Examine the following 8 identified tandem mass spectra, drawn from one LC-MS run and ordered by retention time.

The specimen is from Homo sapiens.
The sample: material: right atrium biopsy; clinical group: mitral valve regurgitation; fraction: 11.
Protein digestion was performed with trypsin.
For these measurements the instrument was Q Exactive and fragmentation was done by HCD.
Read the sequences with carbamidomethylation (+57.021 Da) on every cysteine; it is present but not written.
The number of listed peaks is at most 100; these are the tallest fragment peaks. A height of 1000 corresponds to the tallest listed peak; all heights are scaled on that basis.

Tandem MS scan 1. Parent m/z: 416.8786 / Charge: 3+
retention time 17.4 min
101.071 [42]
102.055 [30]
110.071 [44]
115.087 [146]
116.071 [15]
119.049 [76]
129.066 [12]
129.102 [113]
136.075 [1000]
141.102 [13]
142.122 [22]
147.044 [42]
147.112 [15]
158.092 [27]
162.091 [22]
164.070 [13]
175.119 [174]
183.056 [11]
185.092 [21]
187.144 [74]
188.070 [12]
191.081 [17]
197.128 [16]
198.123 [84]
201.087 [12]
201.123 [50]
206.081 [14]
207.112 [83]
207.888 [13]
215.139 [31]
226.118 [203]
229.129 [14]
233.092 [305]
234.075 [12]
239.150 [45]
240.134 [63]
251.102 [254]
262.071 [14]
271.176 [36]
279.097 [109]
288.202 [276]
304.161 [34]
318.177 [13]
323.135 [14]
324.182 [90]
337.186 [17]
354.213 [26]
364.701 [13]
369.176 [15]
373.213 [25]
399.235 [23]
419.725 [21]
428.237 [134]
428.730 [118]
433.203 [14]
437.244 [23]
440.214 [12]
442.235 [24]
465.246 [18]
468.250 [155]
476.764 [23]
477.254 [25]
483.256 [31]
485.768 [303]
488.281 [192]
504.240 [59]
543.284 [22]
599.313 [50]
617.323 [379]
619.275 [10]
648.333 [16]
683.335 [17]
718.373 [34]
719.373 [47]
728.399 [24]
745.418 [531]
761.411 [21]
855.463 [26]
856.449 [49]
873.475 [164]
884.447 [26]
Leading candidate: YDPQKEAELR
Est. probability: 0.99
Competing matches: none
Precursor neutral mass: 1247.614 Da
Marked peaks:
Q immonium 101.07
E immonium 102.06
Y immonium 136.08
y_1-NH3 158.09
y_1 175.12
PQ-CO internal 198.12
EA internal 201.09
PQ internal 226.12
a_2 251.10
y_2-NH3 271.18
b_2 279.10
y_2 288.20
y_8+++ 324.18
PQK internal 354.21
y_6-NH3++ 364.70
y_6++ 373.21
y_3-H2O 399.24
y_7-H2O++ 428.24
y_7-NH3++ 428.73
y_7++ 437.24
y_8-H2O++ 476.76
y_8-NH3++ 477.25
PQKE internal 483.26
y_8++ 485.77
y_4 488.28
y_9++ 543.28
y_5-H2O 599.31
y_5 617.32
PQKEAE internal 683.34
y_6-NH3 728.40
y_6 745.42
y_7-H2O 855.46
y_7-NH3 856.45
y_7 873.48

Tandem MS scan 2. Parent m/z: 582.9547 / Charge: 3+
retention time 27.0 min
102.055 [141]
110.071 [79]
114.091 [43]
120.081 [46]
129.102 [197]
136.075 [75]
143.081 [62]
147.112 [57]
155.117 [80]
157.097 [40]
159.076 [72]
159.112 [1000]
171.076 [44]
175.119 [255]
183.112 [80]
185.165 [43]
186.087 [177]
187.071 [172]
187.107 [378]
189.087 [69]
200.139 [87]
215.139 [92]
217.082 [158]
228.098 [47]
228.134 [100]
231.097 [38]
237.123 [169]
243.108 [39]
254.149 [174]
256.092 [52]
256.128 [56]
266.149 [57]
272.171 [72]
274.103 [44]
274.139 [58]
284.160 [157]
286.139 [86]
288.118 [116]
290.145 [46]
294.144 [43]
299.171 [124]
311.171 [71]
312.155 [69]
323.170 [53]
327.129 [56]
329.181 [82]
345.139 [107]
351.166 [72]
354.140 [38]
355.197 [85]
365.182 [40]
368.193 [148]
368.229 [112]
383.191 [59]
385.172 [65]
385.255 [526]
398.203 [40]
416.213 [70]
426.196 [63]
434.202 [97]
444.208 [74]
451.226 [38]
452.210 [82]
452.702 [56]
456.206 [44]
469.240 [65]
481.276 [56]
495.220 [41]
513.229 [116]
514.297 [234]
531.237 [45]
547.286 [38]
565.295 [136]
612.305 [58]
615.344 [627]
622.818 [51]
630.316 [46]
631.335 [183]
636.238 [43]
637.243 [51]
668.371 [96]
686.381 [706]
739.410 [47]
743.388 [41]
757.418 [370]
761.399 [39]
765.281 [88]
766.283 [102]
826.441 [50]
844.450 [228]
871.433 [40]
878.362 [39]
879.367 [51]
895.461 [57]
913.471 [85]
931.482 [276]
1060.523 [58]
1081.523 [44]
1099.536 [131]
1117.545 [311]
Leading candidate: SVSEAGVGESSAATEPIR
Est. probability: 0.99
Competing matches: none
Precursor neutral mass: 1745.842 Da
Marked peaks:
E immonium 102.06
GV-CO internal 129.10
AA internal 143.08
GV internal 157.10
SA internal 159.08
a_2 159.11
y_1 175.12
GE internal 187.07
b_2 187.11
SE-CO internal 189.09
SE internal 217.08
AGV internal 228.13
TE internal 231.10
GES-H2O internal 256.09
b_3-H2O 256.13
GES internal 274.10
b_3 274.14
VGE internal 286.14
SEA internal 288.12
y_5-H2O++ 299.17
SEAG internal 345.14
y_3-NH3 368.23
b_4-H2O 385.17
y_3 385.26
b_5-H2O 456.21
b_6-H2O 513.23
y_4 514.30
b_6 531.24
y_5 615.34
y_6-H2O 668.37
y_6 686.38
y_7-H2O 739.41
y_7 757.42
y_8-H2O 826.44
y_8 844.45
y_9-H2O 913.47
y_9 931.48
y_10 1060.52
y_11-H2O 1099.54
y_11 1117.55

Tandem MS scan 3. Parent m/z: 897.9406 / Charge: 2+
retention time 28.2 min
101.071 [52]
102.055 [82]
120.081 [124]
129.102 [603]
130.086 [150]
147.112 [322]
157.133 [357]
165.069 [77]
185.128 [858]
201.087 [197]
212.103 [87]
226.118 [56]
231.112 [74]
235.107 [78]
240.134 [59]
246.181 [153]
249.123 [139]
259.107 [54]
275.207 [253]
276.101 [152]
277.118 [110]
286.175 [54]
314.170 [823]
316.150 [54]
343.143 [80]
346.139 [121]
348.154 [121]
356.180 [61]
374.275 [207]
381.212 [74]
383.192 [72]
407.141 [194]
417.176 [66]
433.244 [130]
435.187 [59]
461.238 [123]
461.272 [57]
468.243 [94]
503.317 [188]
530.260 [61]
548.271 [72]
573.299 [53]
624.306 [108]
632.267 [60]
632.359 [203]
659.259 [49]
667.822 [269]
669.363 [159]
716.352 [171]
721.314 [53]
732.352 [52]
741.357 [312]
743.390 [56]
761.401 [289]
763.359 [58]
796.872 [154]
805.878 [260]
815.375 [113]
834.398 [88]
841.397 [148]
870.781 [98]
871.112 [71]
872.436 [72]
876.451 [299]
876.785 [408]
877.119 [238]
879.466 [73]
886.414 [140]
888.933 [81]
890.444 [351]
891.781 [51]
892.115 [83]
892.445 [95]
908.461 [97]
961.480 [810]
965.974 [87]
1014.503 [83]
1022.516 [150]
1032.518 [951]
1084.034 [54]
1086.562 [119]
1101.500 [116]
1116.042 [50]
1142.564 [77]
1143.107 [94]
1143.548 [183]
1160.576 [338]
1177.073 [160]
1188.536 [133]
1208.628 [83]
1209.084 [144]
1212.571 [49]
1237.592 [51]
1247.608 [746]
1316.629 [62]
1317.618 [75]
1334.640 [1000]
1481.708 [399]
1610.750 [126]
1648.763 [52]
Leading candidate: LAEFSSQAAEEEEKVK
Est. probability: 0.99
Competing matches: none
Precursor neutral mass: 1793.867 Da
Marked peaks:
Q immonium 101.07
E immonium 102.06
F immonium 120.08
y_1-H2O 129.10
y_1-NH3 130.09
y_1 147.11
a_2 157.13
b_2 185.13
AE internal 201.09
FS internal 235.11
y_2 246.18
EF-CO internal 249.12
EF-H2O internal 259.11
EF internal 277.12
a_3 286.18
b_3 314.17
AEF internal 348.15
y_3 374.28
a_4 433.24
AEFS internal 435.19
b_4 461.24
y_4 503.32
b_5-H2O 530.26
b_5 548.27
y_11++ 624.31
y_5 632.36
y_12++ 667.82
y_13-H2O++ 732.35
y_13++ 741.36
y_6-H2O 743.39
y_6 761.40
b_7 763.36
y_14-H2O++ 796.87
y_14++ 805.88
b_8 834.40
y_15++ 841.40
y_7-H2O 872.44
p-H2O++ 888.93
y_7 890.44
y_8 961.48
y_9-H2O 1014.50
y_9 1032.52
y_10-H2O 1142.56
y_10-NH3 1143.55
y_10 1160.58
y_11 1247.61
y_12-H2O 1316.63
y_12-NH3 1317.62
y_12 1334.64
y_13 1481.71
y_14 1610.75
b_15 1648.76

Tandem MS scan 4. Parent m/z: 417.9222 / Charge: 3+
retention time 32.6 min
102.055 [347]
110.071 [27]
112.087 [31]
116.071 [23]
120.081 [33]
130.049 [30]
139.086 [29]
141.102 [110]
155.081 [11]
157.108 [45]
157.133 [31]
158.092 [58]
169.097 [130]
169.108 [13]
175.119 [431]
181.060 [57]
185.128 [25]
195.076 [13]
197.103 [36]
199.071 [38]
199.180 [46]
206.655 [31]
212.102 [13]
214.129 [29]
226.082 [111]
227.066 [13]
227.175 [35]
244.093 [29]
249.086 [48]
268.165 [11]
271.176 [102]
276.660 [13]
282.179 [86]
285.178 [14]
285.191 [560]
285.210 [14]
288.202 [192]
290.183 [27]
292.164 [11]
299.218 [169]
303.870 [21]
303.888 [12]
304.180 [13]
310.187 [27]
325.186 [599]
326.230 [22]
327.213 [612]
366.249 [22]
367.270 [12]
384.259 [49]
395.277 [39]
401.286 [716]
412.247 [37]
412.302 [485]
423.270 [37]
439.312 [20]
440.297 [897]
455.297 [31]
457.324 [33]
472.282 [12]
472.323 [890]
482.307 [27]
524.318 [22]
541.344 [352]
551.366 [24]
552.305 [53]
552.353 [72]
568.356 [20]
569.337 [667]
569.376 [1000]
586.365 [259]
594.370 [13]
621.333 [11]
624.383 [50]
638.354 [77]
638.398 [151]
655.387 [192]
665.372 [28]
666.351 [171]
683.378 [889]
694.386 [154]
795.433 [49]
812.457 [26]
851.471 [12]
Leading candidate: RGLIENPALLR
Est. probability: 0.99
Competing matches: none
Precursor neutral mass: 1250.745 Da
Marked peaks:
E immonium 102.06
R-NH3 immonium 112.09
PA-CO internal 141.10
y_1-H2O 157.11
AL-CO internal 157.13
y_1-NH3 158.09
PA internal 169.10
y_1 175.12
AL internal 185.13
b_2-NH3 197.10
LI-CO internal 199.18
NP internal 212.10
b_2 214.13
EN-H2O internal 226.08
LI internal 227.18
EN internal 244.09
y_2-NH3 271.18
b_5-NH3++ 276.66
PAL internal 282.18
y_5++ 285.19
y_2 288.20
a_3 299.22
b_3-NH3 310.19
b_3 327.21
y_3-NH3 384.26
y_3 401.29
p-NH3+++ 412.25
a_4 412.30
b_4-NH3 423.27
b_4 440.30
y_4-NH3 455.30
y_4 472.32
a_5 541.34
y_5-NH3 552.35
b_5 569.34
y_5 569.38
a_6 655.39
b_6-H2O 665.37
b_6-NH3 666.35
b_6 683.38
y_7-NH3 795.43
y_7 812.46
b_8 851.47

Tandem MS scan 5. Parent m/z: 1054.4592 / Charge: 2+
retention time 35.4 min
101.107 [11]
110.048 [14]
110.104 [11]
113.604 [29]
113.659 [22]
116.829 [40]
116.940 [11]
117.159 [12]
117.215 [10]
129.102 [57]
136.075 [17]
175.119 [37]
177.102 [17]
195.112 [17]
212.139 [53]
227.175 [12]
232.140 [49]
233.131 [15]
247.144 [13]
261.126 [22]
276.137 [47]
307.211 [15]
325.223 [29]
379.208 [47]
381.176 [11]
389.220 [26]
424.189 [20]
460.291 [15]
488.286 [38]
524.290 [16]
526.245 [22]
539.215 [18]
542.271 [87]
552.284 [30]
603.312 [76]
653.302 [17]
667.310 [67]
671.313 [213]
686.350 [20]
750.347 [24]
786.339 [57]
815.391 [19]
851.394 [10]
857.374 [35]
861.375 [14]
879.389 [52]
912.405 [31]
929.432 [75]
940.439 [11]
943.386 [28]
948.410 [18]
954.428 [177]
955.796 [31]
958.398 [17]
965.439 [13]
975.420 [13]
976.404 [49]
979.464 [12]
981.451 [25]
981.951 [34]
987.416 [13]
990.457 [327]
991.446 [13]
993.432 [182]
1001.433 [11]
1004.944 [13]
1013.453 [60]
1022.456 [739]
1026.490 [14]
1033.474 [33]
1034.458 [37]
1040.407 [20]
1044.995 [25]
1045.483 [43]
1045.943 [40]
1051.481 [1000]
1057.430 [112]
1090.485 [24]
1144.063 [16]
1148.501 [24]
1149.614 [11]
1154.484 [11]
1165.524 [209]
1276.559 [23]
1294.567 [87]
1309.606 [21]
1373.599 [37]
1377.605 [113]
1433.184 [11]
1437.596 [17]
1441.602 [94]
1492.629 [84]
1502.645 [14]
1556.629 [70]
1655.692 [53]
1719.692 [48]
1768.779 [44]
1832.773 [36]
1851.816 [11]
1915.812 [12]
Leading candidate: KM[Oxidation]LYDM[Oxidation]ENPPADEYFGR
Est. probability: 0.99
Competing matches: none
Precursor neutral mass: 2106.904 Da
Marked peaks:
a_1 101.11
Y immonium 136.08
y_1 175.12
PP internal 195.11
b_2-CH4SO 212.14
y_2 232.14
M[Oxidation]L-CO internal 233.13
M[Oxidation]L internal 261.13
b_2 276.14
b_3-CH4SO 325.22
y_3 379.21
PPAD internal 381.18
b_3 389.22
M[Oxidation]LY internal 424.19
b_4-CH4SO 488.29
a_4 524.29
y_9++ 526.25
M[Oxidation]LYD internal 539.22
y_4 542.27
b_4 552.28
b_5-CH4SO 603.31
y_5-H2O 653.30
b_5 667.31
y_5 671.31
b_6-CH4SO 750.35
y_6 786.34
y_7 857.37
b_7-CH4SO 879.39
b_7 943.39
y_8 954.43
b_16-H2O++ 958.40
b_8-CH4SO 993.43
p-CH4SO++ 1022.46
y_9-H2O 1033.47
y_9-NH3 1034.46
b_8-NH3 1040.41
p-NH3++ 1045.94
y_9 1051.48
b_8 1057.43
b_9-CH4SO 1090.49
y_10-NH3 1148.50
b_9 1154.48
y_10 1165.52
y_11-H2O 1276.56
y_11 1294.57
b_12-CH4SO 1373.60
y_12-CH4SO 1377.61
b_12 1437.60
y_12 1441.60
y_13-CH4SO 1492.63
b_13-CH4SO 1502.65
y_13 1556.63
y_14-CH4SO 1655.69
y_14 1719.69
y_15-CH4SO 1768.78
y_15 1832.77
y_16-CH4SO 1915.81

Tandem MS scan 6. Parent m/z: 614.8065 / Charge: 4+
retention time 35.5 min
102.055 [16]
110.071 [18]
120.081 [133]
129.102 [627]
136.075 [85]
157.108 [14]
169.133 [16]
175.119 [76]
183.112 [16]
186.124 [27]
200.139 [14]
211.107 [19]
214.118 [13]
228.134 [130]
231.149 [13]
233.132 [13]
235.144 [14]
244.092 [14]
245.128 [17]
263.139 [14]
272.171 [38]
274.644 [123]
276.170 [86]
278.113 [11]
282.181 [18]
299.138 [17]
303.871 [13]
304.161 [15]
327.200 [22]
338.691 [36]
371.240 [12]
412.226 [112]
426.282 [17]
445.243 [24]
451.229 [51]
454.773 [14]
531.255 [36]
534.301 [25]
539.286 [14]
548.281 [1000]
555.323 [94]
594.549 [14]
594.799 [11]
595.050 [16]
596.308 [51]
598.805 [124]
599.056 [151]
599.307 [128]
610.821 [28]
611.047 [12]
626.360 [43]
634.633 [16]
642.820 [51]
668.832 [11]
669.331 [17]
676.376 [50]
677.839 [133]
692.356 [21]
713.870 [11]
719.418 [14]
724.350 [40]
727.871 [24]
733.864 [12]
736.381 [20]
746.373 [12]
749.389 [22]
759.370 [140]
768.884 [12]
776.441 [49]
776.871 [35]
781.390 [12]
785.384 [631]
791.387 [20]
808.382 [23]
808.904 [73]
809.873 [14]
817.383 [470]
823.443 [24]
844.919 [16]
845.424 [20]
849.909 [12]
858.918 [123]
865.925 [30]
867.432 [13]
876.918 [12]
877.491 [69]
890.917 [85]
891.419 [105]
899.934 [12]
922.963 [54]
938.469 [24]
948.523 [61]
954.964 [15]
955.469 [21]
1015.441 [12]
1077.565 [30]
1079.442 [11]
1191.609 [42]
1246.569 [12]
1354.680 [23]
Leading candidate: RVAVEAPM[Oxidation]REEYADFKPFER
Est. probability: 0.99
Competing matches: none
Precursor neutral mass: 2455.197 Da
Marked peaks:
E immonium 102.06
b_2-NH3++ 120.08
Y immonium 136.08
y_1-H2O 157.11
y_1 175.12
PF internal 245.13
y_4++ 274.64
FK internal 276.17
y_2 304.16
y_5++ 338.69
y_6++ 412.23
b_4 426.28
y_3 451.23
y_4-NH3 531.26
y_4 548.28
b_5 555.32
p-CH4SO++++ 598.81
p-CH4SO++++ M+1 599.06
p-CH4SO++++ M+2 599.31
b_6 626.36
y_15+++ 634.63
b_11++ 642.82
b_17+++ 669.33
y_5 676.38
b_12++ 724.35
b_14-H2O++ 808.38
b_14++ 817.38
y_6 823.44
b_15++ 890.92
b_15++ M+1 891.42
y_7 938.47
b_16++ 954.96
b_16++ M+1 955.47
Likely interfering peptide: INVYYNEATGGKYVPR [z=3] - b_2 228.13, y_2 272.17, b_3 327.20, y_3 371.24, y_4 534.30, y_6 719.42, y_7 776.44, y_8 877.49, y_9 948.52, y_10 1077.57, y_11 1191.61, y_12 1354.68

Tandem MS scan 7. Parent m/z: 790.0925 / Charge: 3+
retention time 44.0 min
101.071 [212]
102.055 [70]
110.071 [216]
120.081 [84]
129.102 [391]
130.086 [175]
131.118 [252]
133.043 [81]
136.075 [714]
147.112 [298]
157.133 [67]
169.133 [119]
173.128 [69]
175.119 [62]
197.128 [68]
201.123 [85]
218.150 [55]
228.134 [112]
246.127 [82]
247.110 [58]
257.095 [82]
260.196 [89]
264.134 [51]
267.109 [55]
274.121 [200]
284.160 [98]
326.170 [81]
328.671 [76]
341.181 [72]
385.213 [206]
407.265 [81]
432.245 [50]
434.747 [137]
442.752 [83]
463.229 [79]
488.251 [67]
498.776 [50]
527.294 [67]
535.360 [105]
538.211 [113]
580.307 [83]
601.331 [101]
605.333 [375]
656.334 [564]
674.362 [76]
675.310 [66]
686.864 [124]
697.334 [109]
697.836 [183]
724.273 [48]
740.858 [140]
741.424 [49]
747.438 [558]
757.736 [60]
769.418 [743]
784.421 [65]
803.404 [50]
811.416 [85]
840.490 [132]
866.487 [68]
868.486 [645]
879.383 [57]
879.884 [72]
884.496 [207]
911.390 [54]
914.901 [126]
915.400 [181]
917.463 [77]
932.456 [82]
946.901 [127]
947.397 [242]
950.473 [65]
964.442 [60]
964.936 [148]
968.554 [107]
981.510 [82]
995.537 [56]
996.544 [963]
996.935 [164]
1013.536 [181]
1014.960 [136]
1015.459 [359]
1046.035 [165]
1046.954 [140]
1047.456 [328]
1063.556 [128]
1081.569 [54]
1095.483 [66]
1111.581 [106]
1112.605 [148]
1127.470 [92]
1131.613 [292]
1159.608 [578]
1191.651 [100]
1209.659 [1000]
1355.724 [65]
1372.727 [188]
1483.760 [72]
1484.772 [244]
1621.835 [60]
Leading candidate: RELQELVQYPVEHPDKFLK
Est. probability: 0.99
Competing matches: none
Precursor neutral mass: 2367.256 Da
Marked peaks:
Q immonium 101.07
E immonium 102.06
H immonium 110.07
F immonium 120.08
y_1-H2O 129.10
y_1-NH3 130.09
Y immonium 136.08
y_1 147.11
PV-CO internal 169.13
PV internal 197.13
VQ internal 228.13
y_2 260.20
EH internal 267.11
PVE internal 326.17
b_5++ 328.67
PDK internal 341.18
b_6++ 385.21
y_3 407.27
b_7++ 434.75
y_7++ 442.75
PVEH internal 463.23
VQYP internal 488.25
b_8++ 498.78
b_4 527.29
y_4 535.36
b_9++ 580.31
PDKFL internal 601.33
y_10++ 605.33
b_5 656.33
PVEHPD internal 675.31
y_11++ 686.86
a_6 741.42
y_6 747.44
b_6 769.42
p-NH3+++ 784.42
b_13++ 811.42
a_7 840.49
y_7-H2O 866.49
b_7 868.49
y_7 884.50
b_15++ 917.46
a_8 968.55
b_16++ 981.51
y_8-H2O 995.54
b_8 996.54
y_8 1013.54
b_17-H2O++ 1046.04
b_18++ 1111.58
y_9 1112.61
a_9 1131.61
b_9 1159.61
y_10-H2O 1191.65
y_10 1209.66
b_11 1355.72
y_11 1372.73
y_12-NH3 1483.76
b_12 1484.77
b_13 1621.84

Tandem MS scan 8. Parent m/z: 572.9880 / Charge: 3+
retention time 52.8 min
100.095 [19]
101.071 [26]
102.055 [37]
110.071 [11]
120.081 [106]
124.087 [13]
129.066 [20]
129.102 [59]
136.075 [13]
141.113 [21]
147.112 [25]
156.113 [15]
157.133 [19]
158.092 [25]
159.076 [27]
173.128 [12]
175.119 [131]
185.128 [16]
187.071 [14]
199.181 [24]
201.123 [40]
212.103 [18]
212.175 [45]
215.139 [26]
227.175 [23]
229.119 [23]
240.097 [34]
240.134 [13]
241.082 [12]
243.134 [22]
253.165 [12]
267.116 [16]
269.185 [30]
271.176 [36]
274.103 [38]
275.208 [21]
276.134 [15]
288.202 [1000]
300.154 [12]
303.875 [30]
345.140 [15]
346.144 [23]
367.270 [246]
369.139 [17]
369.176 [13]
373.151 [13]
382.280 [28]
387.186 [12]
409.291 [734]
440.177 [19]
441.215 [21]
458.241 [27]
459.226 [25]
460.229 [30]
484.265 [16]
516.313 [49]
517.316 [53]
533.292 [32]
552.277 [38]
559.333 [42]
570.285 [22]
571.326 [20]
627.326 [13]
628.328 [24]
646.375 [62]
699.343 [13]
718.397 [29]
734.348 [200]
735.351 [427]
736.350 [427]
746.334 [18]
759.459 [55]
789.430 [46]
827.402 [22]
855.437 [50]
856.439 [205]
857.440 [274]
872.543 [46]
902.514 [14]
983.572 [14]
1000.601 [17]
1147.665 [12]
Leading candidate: QQEALFQLLIEEKK
Est. probability: 0.90
Competing matches: none
Precursor neutral mass: 1715.942 Da
Marked peaks:
a_1 101.07
E immonium 102.06
F immonium 120.08
y_1-H2O 129.10
y_1 147.11
b_2-NH3 240.10
y_2 275.21
b_3-NH3 369.14
b_4-NH3 440.18
y_4 533.29
b_5-H2O 552.28
b_5 570.29
y_5 646.38
b_6-H2O 699.34
y_6 759.46
b_7-H2O 827.40
y_7 872.54
y_8-NH3 983.57
y_8 1000.60
y_9 1147.67